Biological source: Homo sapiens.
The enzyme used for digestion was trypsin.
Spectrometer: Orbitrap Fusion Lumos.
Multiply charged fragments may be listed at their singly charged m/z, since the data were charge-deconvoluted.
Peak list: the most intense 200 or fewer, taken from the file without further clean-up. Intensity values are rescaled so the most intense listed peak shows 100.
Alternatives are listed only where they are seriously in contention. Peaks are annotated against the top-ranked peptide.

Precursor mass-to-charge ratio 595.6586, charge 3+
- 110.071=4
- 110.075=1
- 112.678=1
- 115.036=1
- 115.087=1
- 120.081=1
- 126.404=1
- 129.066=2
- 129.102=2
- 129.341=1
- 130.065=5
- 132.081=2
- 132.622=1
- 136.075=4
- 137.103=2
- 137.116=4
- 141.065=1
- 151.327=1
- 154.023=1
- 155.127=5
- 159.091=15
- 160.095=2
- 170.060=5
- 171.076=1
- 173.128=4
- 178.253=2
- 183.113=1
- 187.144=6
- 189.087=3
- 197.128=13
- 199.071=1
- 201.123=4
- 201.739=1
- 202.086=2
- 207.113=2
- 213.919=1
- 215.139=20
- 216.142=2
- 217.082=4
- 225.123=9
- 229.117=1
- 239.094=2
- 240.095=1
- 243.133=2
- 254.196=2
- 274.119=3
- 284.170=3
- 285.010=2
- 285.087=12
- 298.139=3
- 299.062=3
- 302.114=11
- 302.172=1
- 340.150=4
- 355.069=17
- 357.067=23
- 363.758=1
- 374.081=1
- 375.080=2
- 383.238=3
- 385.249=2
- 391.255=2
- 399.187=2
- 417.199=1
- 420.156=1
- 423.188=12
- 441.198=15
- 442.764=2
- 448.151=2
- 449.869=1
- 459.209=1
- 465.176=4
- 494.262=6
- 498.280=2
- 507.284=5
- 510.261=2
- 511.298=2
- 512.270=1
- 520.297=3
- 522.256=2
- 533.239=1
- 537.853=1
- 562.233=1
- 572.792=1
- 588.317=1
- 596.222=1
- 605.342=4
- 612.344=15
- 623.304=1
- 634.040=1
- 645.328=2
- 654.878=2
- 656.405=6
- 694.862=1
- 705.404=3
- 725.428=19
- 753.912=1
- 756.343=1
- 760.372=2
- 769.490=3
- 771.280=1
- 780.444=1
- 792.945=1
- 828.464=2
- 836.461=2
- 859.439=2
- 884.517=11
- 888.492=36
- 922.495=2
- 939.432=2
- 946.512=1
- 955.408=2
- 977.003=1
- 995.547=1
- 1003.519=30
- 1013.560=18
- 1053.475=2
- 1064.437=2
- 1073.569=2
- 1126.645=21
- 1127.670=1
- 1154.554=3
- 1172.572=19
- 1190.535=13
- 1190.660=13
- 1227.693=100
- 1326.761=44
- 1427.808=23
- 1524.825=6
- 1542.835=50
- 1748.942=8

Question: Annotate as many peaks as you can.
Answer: y1 +K[+8.0142] (155.127), y2 +V (254.196), y3 +H (391.255), y4 +E (520.297), y5 +K[+8.0142] (656.405), y6 +I (769.490), y6++ (385.249), y7 +D (884.517), y7++ (442.764), y8 +E (1013.560), y8++ (507.284), y9 +L (1126.645), y10 +T (1227.693), y11 +V (1326.761), y12 +T (1427.808), y13 +D (1542.835), y14++ +L (828.464), b2 +EL (243.133), b4 +DT (459.209), y1-H2O (137.116), y8-H2O (995.547), y8-H2O++ (498.280), y10-H2O++ (605.342), y11-H2O++ (654.878), y12-H2O++ (705.404), y13-H2O (1524.825), b2-H2O (225.123), b3-H2O (340.150), b4-H2O (441.198), a2 (215.139), int TV-CO (173.128), int TV-H2O (183.113), int DT-CO (189.087), int DT-H2O (199.071), int TV (201.123), int DT (217.082), int LD (229.117), int TVT (302.172), int DTVT (417.199), imm(H) (110.071), a2 iso1 (216.142)

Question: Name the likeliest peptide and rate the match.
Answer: ELDTVTLEDIK[+8.0142]EHVK[+8.0142]
ID confidence: 0.99

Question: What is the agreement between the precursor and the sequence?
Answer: m/z (calc) = 595.6586; error = +0.1 ppm.

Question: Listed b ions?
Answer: b2 and b4.

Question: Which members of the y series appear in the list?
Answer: y1, y2, y3, y4, y5, y6, y7, y8, y9, y10, y11, y12, y13 and y14.

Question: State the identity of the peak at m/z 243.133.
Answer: m/z 243.133 represents b2, namely the first 2 residues (EL), charge 1+.